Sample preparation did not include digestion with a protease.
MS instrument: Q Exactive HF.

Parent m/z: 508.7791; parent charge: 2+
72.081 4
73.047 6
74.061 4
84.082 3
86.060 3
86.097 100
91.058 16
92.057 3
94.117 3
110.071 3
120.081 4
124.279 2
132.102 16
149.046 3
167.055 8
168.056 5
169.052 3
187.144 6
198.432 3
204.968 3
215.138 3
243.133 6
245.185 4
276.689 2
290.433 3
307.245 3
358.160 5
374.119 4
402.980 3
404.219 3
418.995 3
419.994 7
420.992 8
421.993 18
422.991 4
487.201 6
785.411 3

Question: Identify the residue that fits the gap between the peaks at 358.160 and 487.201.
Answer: The match is glutamate (E): gap 129.041, residue mass 129.043.

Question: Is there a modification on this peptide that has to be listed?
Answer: No.

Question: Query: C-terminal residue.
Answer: Leucine or isoleucine, written L/I.

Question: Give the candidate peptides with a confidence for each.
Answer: IEDEIATIL
Probability correct: 95%

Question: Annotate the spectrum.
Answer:
y(1)	132.102
y(2)	245.185
b(2)	243.133
b(3)	358.160
b(4)	487.201
a(2)	215.138
internal EDE	374.119
immonium T	74.061
immonium L/I	86.097